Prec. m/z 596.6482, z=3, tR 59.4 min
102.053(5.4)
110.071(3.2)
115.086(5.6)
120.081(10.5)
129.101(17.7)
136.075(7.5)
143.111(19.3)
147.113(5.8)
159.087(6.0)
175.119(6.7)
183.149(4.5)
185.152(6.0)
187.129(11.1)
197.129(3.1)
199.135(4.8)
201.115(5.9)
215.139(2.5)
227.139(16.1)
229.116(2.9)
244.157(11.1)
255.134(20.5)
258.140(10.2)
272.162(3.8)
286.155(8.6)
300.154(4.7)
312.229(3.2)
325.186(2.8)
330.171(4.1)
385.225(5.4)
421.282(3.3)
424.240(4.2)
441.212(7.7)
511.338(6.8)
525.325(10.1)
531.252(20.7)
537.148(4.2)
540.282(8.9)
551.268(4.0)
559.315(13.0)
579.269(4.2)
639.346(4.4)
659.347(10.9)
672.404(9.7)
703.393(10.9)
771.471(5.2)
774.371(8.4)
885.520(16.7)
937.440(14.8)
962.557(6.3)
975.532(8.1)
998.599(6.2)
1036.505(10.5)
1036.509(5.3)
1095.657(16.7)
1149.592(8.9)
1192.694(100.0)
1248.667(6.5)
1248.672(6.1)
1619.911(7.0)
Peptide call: [Delta:H(2)C(2)]-VEWVVIVYDKPGSDR
Match confidence: probable
Modified residues: an acetaldehyde adduct on the N-terminus
Precursor error: -1.5 ppm
Intensity explained: 30%
Observed mass: 1786.923 Da
Residues the ladder does not order: V1-E2, P11-D14
Assigned peaks:
m/z 531.252: y5
m/z 255.134: b2
m/z 227.139: a2
m/z 937.440: y8
m/z 659.347: y6
m/z 1036.505: y9
m/z 1149.592: y10
m/z 540.282: b4
m/z 774.371: y7
m/z 441.212: b3
m/z 136.075: imm. Y
m/z 175.119: y1
m/z 1248.667: y11
m/z 102.053: imm. E
m/z 385.225: internal WVV
m/z 639.346: b5
m/z 330.171: y6^2
m/z 312.229: internal VVI

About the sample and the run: Protein digestion was performed with trypsin.